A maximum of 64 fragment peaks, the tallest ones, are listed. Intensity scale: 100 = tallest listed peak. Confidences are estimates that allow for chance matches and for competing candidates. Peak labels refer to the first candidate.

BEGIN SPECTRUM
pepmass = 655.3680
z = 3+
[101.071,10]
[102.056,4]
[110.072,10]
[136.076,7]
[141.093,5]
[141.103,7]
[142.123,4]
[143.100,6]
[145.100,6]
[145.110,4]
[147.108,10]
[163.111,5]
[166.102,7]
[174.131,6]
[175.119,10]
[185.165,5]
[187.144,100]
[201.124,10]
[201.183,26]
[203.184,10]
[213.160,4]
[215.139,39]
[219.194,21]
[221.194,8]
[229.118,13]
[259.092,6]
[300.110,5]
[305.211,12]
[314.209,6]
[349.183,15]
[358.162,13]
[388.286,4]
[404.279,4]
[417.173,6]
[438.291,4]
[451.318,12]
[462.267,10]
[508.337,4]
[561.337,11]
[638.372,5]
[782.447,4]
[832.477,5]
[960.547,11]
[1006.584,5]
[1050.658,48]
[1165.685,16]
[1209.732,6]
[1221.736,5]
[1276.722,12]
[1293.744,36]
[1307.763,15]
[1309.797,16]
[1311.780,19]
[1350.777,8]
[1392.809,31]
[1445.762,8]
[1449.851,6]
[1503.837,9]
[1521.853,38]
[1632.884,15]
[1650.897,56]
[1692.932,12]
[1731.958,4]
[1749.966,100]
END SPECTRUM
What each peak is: 101.071 = imm. Q; 102.056 = imm. E; 175.119 = y1; 185.165 = internal IV-CO; 187.144 = a2; 201.124 = internal IS; 213.160 = internal IV; 215.139 = b2; 229.118 = internal VE; 259.092 = internal EE; 305.211 = whole tag; 314.209 = b3; 349.183 = y3; 358.162 = internal VEE; 462.267 = y4; 561.337 = y5; 638.372 = y9-H2O++; 1050.658 = y7; 1165.685 = y8; 1276.722 = y9-NH3; 1293.744 = y9; 1392.809 = y10; 1503.837 = y11-H2O; 1521.853 = y11; 1632.884 = y12-H2O; 1650.897 = y12; 1731.958 = y13-H2O; 1749.966 = y13
Candidate sequences:
* TIVEEVQDGK[iTRAQ8plex]VISSR	99%
Modified residues: an iTRAQ 8-plex tag on K10 | Elemental formula: C77[13C]7H146N23[15N]O29 | Theoretical neutral mass: 1963.0893 Da | Precursor error: -3.6 ppm | Backbone bonds with an ion: 11 of 14 | Protein match: Keratin, type I cytoskeletal 17 (KRT17, Q04695) | Species: Homo sapiens | Order not fixed by the main ion series: T1-I2, G9-K10

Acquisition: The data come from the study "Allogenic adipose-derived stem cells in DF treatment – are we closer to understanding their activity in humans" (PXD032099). Species sampled: Homo sapiens. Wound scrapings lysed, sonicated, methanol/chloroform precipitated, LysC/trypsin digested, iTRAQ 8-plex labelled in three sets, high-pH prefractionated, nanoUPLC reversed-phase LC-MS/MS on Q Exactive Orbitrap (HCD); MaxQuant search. Recorded for this sample: material: wound scraping; clinical group: neuropathic diabetic foot ulcer. The peptides result from digestion with trypsin. Which instrument? Q Exactive. Note that fragments of known charge are reported as if singly charged.